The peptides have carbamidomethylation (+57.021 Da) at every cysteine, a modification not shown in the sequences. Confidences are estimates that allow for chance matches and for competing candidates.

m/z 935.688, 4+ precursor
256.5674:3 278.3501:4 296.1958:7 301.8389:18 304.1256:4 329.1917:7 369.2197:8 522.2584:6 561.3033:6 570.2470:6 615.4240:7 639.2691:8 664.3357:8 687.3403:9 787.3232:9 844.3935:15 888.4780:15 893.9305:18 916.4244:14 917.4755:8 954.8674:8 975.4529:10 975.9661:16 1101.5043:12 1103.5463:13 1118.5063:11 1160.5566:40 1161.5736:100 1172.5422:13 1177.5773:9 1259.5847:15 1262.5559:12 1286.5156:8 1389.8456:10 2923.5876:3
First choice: VTIPDSAEASFVDDDDLYVSEVLSAANHDFSTPGR [0.90]
PTMs: none
Calculated mass: 3738.7173 Da
Backbone bonds with an ion: 9 of 34
Measured neutral mass: 3738.723 Da
Annotation: 296.1958 b3-18 | 329.1917 y3 | 664.3357 y6 | 844.3935 y16^2 | 893.9305 y17^2 | 916.4244 y8 | 975.4529 y18^2 | 1101.5043 y10 | 1172.5422 y11 | 1259.5847 y12

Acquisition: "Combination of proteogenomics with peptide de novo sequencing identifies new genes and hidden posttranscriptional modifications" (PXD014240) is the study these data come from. Origin (species): Sordaria macrospora. Sample details: strain: R19027 (wild type); genotype: wild type; genome: PRJNA391581; material: mycelium; time: 7 days; medium: BMM liquid medium; method: trypsin digestion, pH 8. Cleavage enzyme: trypsin.